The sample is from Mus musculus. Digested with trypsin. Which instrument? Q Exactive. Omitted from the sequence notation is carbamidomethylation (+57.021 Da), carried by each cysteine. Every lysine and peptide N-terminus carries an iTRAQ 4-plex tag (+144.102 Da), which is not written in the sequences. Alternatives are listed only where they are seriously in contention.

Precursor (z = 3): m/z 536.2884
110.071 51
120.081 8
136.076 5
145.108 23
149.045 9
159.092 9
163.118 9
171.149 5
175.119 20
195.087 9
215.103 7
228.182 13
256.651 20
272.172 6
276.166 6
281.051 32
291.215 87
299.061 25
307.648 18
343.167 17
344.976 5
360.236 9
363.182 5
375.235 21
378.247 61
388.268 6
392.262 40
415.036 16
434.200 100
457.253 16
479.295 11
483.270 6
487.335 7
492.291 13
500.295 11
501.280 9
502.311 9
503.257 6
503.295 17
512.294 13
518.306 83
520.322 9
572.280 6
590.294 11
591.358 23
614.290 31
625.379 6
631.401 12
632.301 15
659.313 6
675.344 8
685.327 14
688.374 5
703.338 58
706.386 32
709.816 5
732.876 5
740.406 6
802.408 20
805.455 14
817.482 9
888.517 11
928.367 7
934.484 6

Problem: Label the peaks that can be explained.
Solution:
  291.215 y1 +K
  392.262 y2 +T
  520.322 y3 +Q
  591.358 y4 +A
  706.386 y5 +D
  805.455 y6 +V
  434.200 b3 +SSD
  632.301 b5 +PT
  703.338 b6 +A
  802.408 b7 +V
  375.235 y2-NH3
  502.311 y3-H2O
  503.295 y3-NH3
  614.290 b5-H2O
  685.327 b6-H2O
  675.344 a6
  215.103 internal VD
  145.108 cleaved tag

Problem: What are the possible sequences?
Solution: SSDPTAVVDAQTK
Estimated confidence: 99%

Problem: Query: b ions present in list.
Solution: b3, b5, b6 and b7.